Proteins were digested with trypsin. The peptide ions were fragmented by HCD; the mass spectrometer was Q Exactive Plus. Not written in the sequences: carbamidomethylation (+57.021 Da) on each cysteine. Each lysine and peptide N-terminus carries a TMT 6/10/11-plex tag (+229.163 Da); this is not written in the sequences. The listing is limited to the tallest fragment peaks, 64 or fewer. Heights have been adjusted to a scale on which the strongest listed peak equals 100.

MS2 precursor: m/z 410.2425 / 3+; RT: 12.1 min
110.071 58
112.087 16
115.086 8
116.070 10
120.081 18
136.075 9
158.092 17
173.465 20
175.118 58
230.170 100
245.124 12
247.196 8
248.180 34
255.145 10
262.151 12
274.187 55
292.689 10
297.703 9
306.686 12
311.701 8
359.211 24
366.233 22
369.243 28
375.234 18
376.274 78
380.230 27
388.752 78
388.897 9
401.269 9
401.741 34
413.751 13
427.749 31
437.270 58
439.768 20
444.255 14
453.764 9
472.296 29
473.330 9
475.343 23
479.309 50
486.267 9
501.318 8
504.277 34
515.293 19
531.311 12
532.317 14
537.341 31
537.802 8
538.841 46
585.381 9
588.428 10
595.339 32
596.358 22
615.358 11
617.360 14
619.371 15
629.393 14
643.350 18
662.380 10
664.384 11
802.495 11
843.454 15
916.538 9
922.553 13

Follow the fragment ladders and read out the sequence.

The uncharged mass of the precursor at m/z 410.2425 (3+) is 1227.706 Da.

Reading the y ions from the C-terminus, with water plus a proton (19.018) as the start:
y1 175.118: +156.100 = R
y2 262.151: +87.033 = S
y3 375.234: +113.083 = L/I
y4 504.277: +129.043 = E
y5 617.360: +113.083 = L/I
y7 843.454: +226.094 = a gap that could be E + P
From the last y ion to the intact peptide (MH+): 385.26 = R with the terminal +229.16

That gives R[gap 226.094]LELSR; these steps do not settle the rest. Read L as L or I.

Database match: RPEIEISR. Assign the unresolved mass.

226.094: PE, 226.095 by calculation
Total: 1227.714 Da calculated, 1227.706 Da from the precursor.

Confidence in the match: secure, 99%
Explained peaks: imm. R-NH3 = 112.087, y1-NH3 = 158.092, y1 = 175.118, whole tag = 230.170, y2-NH3 = 245.124, y2 = 262.151, b3++ = 306.686, y3 = 375.234, b5++ = 427.749, y4-H2O = 486.267, y4 = 504.277, b3-NH3 = 595.339, y5 = 617.360, y7 = 843.454